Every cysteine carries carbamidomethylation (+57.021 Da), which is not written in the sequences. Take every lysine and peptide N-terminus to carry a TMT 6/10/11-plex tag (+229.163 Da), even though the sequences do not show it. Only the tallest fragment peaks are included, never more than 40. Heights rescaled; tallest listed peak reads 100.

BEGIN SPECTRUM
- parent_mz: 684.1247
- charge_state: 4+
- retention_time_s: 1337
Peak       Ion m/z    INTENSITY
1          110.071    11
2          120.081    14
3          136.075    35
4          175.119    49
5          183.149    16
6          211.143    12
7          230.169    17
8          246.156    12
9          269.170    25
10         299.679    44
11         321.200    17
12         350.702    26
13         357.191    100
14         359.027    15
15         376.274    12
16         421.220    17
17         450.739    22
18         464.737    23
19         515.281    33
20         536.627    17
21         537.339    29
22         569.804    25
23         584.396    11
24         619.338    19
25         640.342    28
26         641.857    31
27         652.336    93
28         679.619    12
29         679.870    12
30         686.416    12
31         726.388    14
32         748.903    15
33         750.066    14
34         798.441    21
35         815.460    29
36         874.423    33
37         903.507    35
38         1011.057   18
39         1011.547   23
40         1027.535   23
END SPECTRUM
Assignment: RPDDQSPLVVDRVPDELSPLTR
Conf.: very strong, 98%
Chemical formula: C115[13C]4H198N33[15N]O39 | Calculated mass: 2732.4660 Da | Precursor mass error: +1.4 ppm | Matched intensity: 59% | Protein: histidine kinase (D0Y83_01410, A0A5P6N7V4) | Position in protein: 191-212 | Protein's organism: Qipengyuania flava | Neutral mass: 2732.470 Da | Residues whose order the peaks leave open: R1-D3, P7-L8, V10-D11, P14-D15, L17-S18, P19-T21
Interpreted peaks: 175.12 [y1]; 183.15 [int. PL-CO]; 211.14 [int. PL]; 230.17 [cleaved tag]; 299.68 [b3 2+]; 357.19 [b4 2+]; 421.22 [b5 2+]; 464.74 [b6 2+]; 536.63 [b12 3+]; 569.80 [b8 2+]; 619.34 [b9 2+]; 640.34 [b15 3+]; 641.86 [y11 2+]; 679.62 [prec-H2O 4+]; 679.87 [prec-NH3 4+]; 686.42 [y6]; 726.39 [b11 2+]; 748.90 [y13 2+]; 750.07 [b18 3+]; 798.44 [y14 2+]; 815.46 [y7]; 903.51 [y16 2+]; 1011.06 [y18 2+]; 1027.54 [y9]

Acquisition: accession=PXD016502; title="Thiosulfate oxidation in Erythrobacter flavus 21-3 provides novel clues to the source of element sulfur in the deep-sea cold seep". The sample comes from Qipengyuania flava. Conditions of this sample: strain: 21-3; genome: CP032228; material: cells; genotype: wild type; medium: 2216E marine broth in artificial seawater. Protease used: trypsin. MS instrument: Q Exactive Plus | fragmentation: HCD.